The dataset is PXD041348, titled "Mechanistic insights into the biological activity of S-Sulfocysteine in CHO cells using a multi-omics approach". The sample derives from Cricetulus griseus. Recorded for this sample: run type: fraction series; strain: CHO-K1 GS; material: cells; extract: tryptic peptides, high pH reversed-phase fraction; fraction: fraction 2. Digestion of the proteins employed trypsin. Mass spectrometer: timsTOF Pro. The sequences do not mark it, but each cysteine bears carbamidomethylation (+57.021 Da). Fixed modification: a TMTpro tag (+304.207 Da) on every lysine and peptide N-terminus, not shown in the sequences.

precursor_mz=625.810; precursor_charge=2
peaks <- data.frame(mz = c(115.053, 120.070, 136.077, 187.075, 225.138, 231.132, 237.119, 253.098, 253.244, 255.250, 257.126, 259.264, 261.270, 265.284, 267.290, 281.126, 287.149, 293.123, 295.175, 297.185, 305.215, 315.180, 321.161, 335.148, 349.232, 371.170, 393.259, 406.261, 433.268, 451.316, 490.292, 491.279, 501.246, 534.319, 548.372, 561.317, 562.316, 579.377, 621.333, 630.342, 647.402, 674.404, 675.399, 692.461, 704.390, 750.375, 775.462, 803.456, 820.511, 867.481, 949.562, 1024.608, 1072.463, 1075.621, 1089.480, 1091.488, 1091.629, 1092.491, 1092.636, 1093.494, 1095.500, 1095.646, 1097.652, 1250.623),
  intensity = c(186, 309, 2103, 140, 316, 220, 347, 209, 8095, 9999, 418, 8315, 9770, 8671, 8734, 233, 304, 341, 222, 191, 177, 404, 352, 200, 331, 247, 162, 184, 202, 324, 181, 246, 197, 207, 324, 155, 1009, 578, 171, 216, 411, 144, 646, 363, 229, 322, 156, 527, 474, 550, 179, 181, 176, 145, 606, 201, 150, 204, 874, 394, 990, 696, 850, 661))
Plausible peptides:
#1 QGMEYYR: 90%
Mods: only the fixed ones | Chemical formula: C49[13C]7H84N12[15N]2O16S | Intensity explained: 4% | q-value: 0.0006 | Source protein: Acylamino-acid-releasing enzyme (Apeh, G3H8F2) | Position in protein: 682-688 | Organism: Cricetulus griseus | Residues whose order the peaks leave open: Y5-R7
Ion assignments: 501.246 -> y3; 433.268 -> b1; 490.292 -> b2; 621.333 -> b3; 750.375 -> b4; 136.077 -> Imm-Y; 305.215 -> whole tag